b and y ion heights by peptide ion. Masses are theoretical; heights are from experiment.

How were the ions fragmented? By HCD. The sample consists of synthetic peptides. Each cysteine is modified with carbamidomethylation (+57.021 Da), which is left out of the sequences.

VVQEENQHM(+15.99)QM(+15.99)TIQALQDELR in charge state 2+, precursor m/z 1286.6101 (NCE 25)
Mz=417.246; ab=999; id=y3
Mz=660.331; ab=737; id=y5
Mz=175.119; ab=654; id=y1
Mz=964.448; ab=649; id=b8
Mz=844.452; ab=629; id=y7
Mz=972.511; ab=624; id=y8
Mz=288.203; ab=530; id=y2
Mz=773.415; ab=456; id=y6
Mz=532.273; ab=411; id=y4
Mz=827.389; ab=385; id=b7
Mz=1111.484; ab=277; id=b9
Mz=1461.737; ab=215; id=y12
Mz=585.288; ab=197; id=b5
Mz=699.331; ab=187; id=b6
Mz=1600.709; ab=165; id=b13
Mz=1728.768; ab=157; id=b14
Mz=1085.595; ab=154; id=y9
Mz=873.419; ab=146; id=y14²⁺
Mz=1186.643; ab=145; id=y10

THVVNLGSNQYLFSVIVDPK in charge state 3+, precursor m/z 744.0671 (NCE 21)
Mz=904.514; ab=999; id=y8
Mz=607.302; ab=747; id=b11²⁺
Mz=525.770; ab=672; id=b10²⁺
Mz=757.445; ab=623; id=y7
Mz=1017.598; ab=557; id=y9
Mz=244.166; ab=516; id=y2
Mz=663.844; ab=449; id=b12²⁺
Mz=359.193; ab=392; id=y3
Mz=571.345; ab=378; id=y5
Mz=1180.661; ab=269; id=y10
Mz=670.413; ab=216; id=y6
Mz=458.261; ab=212; id=y4
Mz=737.378; ab=207; id=b13²⁺
Mz=1050.533; ab=205; id=b10
Mz=886.970; ab=138; id=b16²⁺
Mz=1213.596; ab=135; id=b11
Mz=780.894; ab=110; id=b14²⁺
Mz=830.428; ab=109; id=b15²⁺
Mz=721.399; ab=104; id=b7
Mz=808.431; ab=102; id=b8
Mz=452.761; ab=93; id=y8²⁺
Mz=437.251; ab=79; id=b4
Mz=461.741; ab=76; id=b9²⁺
Mz=922.474; ab=72; id=b9
Mz=551.294; ab=66; id=b5
Mz=1326.680; ab=66; id=b12
Mz=509.303; ab=62; id=y9²⁺
Mz=338.182; ab=58; id=b3
Mz=239.114; ab=55; id=b2
Mz=994.018; ab=53; id=b18²⁺
Mz=936.504; ab=53; id=b17²⁺
Mz=361.203; ab=52; id=b7²⁺
Mz=711.885; ab=32; id=y12²⁺
Mz=147.113; ab=27; id=y1
Mz=404.719; ab=19; id=b8²⁺
Mz=1308.720; ab=17; id=y11
Mz=755.401; ab=16; id=y13²⁺
Mz=379.226; ab=10; id=y7²⁺

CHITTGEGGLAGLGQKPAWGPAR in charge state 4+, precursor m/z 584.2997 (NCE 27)
Mz=619.344; ab=999; id=y12²⁺
Mz=654.862; ab=820; id=y13²⁺
Mz=913.383; ab=478; id=b9
Mz=534.291; ab=345; id=y10²⁺
Mz=754.399; ab=276; id=y7
Mz=457.195; ab=150; id=b9²⁺
Mz=590.833; ab=140; id=y11²⁺
Mz=513.737; ab=138; id=b10²⁺
Mz=768.426; ab=121; id=y16²⁺
Mz=1026.467; ab=85; id=b10
Mz=549.256; ab=68; id=b11²⁺
Mz=799.340; ab=65; id=b7
Mz=400.230; ab=60; id=y4
Mz=711.404; ab=59; id=y14²⁺
Mz=670.298; ab=51; id=b6
Mz=428.685; ab=50; id=b8²⁺
Mz=739.915; ab=50; id=y15²⁺
Mz=613.276; ab=50; id=b5
Mz=586.310; ab=47; id=y5
Mz=441.751; ab=46; id=y8²⁺
Mz=1154.526; ab=45; id=b12
Mz=882.494; ab=41; id=y8
Mz=411.181; ab=38; id=b3
Mz=298.097; ab=33; id=b2
Mz=577.767; ab=28; id=b12²⁺
Mz=343.209; ab=24; id=y3
Mz=377.703; ab=24; id=y7²⁺
Mz=394.224; ab=24; id=y11³⁺
Mz=505.780; ab=23; id=y9²⁺
Mz=512.229; ab=20; id=b4
Mz=856.362; ab=20; id=b8
Mz=436.911; ab=18; id=y13³⁺
Mz=175.119; ab=17; id=y1
Mz=725.387; ab=15; id=y22³⁺
Mz=634.309; ab=15; id=b13²⁺
Mz=839.422; ab=15; id=b17²⁺

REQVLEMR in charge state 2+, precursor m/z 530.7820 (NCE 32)
Mz=306.159; ab=999; id=y2
Mz=755.405; ab=892; id=b6
Mz=175.119; ab=335; id=y1
Mz=904.456; ab=188; id=y7
Mz=886.445; ab=156; id=b7
Mz=626.362; ab=141; id=b5
Mz=513.278; ab=94; id=b4
Mz=775.413; ab=90; id=y6
Mz=647.354; ab=45; id=y5
Mz=548.286; ab=32; id=y4
Mz=286.151; ab=30; id=b2
Mz=414.210; ab=29; id=b3
Mz=435.202; ab=26; id=y3
Mz=313.685; ab=10; id=b5²⁺

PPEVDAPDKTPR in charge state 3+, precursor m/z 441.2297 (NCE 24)
Mz=612.815; ab=999; id=y11²⁺
Mz=392.719; ab=551; id=y7²⁺
Mz=538.251; ab=318; id=b5
Mz=357.201; ab=218; id=y6²⁺
Mz=609.288; ab=172; id=b6
Mz=564.288; ab=120; id=y10²⁺
Mz=373.219; ab=114; id=y3
Mz=713.394; ab=97; id=y6
Mz=616.341; ab=96; id=y5
Mz=501.314; ab=84; id=y4
Mz=499.767; ab=82; id=y9²⁺
Mz=821.368; ab=79; id=b8
Mz=272.172; ab=63; id=y2
Mz=899.458; ab=52; id=y8
Mz=251.161; ab=51; id=y4²⁺
Mz=998.527; ab=39; id=y9
Mz=784.431; ab=33; id=y7
Mz=423.224; ab=29; id=b4
Mz=525.759; ab=10; id=b10²⁺
Mz=450.233; ab=10; id=y8²⁺
Mz=324.155; ab=9; id=b3
Mz=175.119; ab=9; id=y1
Mz=195.113; ab=8; id=b2

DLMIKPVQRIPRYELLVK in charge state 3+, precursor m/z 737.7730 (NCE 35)
Mz=147.113; ab=999; id=y1
Mz=229.118; ab=791; id=b2
Mz=805.991; ab=691; id=y13²⁺
Mz=870.038; ab=642; id=y14²⁺
Mz=926.580; ab=545; id=y15²⁺
Mz=360.159; ab=373; id=b3
Mz=992.100; ab=347; id=y16²⁺
Mz=983.569; ab=314; id=b16²⁺
Mz=246.181; ab=200; id=y2
Mz=1033.103; ab=133; id=b17²⁺
Mz=1017.609; ab=48; id=y8
Mz=359.265; ab=42; id=y3
Mz=473.243; ab=42; id=b4
Mz=472.349; ab=39; id=y4

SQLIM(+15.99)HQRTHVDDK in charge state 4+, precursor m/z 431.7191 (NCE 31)
Mz=262.140; ab=999; id=y2
Mz=216.098; ab=645; id=b2
Mz=568.284; ab=528; id=y9²⁺
Mz=641.802; ab=432; id=y10²⁺
Mz=503.593; ab=355; id=y12³⁺
Mz=147.113; ab=333; id=y1
Mz=465.898; ab=258; id=y11³⁺
Mz=499.754; ab=192; id=y8²⁺
Mz=428.203; ab=185; id=y10³⁺
Mz=377.167; ab=183; id=y3
Mz=698.344; ab=159; id=y11²⁺
Mz=624.817; ab=140; id=b10²⁺
Mz=476.235; ab=137; id=y4
Mz=435.725; ab=72; id=y7²⁺
Mz=379.192; ab=68; id=y9³⁺
Mz=329.182; ab=56; id=b3
Mz=714.342; ab=55; id=y6
Mz=307.151; ab=28; id=y5²⁺
Mz=613.294; ab=28; id=y5
Mz=998.501; ab=26; id=y8
Mz=870.443; ab=23; id=y7
Mz=589.301; ab=21; id=b5
Mz=488.246; ab=20; id=b12³⁺
Mz=427.713; ab=20; id=b7²⁺
Mz=238.621; ab=18; id=y4²⁺

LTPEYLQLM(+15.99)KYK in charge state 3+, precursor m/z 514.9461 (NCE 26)
Mz=664.850; ab=999; id=y10²⁺
Mz=215.139; ab=183; id=b2
Mz=551.802; ab=50; id=y8²⁺
Mz=715.373; ab=49; id=y11²⁺
Mz=616.323; ab=37; id=y9²⁺
Mz=1102.597; ab=30; id=y8
Mz=698.391; ab=26; id=y5
Mz=826.449; ab=22; id=y6
Mz=585.307; ab=20; id=y4
Mz=310.176; ab=18; id=y2
Mz=939.533; ab=16; id=y7
Mz=147.113; ab=14; id=y1
Mz=617.331; ab=9; id=b10²⁺
Mz=438.271; ab=7; id=y3
Mz=1231.639; ab=6; id=y9
Mz=470.270; ab=5; id=y7²⁺
Mz=604.298; ab=3; id=b5
Mz=349.699; ab=2; id=y5²⁺
Mz=1233.655; ab=1; id=b10
Mz=413.728; ab=1; id=y6²⁺